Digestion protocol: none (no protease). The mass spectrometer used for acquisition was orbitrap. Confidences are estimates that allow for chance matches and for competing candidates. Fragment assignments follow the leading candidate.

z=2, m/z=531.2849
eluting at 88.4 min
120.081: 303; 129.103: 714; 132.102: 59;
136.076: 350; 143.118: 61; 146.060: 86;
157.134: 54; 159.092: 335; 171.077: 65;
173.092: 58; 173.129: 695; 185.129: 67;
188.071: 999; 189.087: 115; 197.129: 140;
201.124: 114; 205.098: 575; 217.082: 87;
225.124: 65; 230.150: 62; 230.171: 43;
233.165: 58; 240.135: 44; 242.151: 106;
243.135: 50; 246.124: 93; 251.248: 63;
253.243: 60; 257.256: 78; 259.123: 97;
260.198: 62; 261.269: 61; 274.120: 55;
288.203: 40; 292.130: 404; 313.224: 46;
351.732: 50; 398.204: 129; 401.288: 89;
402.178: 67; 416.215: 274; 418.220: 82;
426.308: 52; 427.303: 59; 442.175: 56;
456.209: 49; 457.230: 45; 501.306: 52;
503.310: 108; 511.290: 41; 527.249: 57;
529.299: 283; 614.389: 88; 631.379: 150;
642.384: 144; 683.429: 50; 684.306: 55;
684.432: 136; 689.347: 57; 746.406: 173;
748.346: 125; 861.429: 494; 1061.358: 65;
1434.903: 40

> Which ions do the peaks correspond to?
205.098: y1 +W, 292.130: y2 +S, 217.082: b2 +SE, 416.215: b4 +KA, 529.299: b5 +I, 642.384: b6 +L, 274.120: y2-18, 402.178: y3-18, 398.204: b4-18, 511.290: b5-18, 189.087: a2, 501.306: a5, 614.389: a6, 313.224: internal-KAI, 426.308: internal-KAIL, 159.092: immonium W

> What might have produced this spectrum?
SEKAILQSW (0.99)

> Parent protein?
5-azacytidine-induced protein 2 (AZI2, Q9H6S1), residues 311 to 319.

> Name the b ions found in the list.
b2, b4, b5 and b6.

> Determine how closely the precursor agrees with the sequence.
Compared with the calculated m/z (531.2849), the error amounts to -0.1 ppm.

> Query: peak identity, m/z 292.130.
Peak at m/z 292.130, assigned y2: the last 2 residues (SW), charge 1+.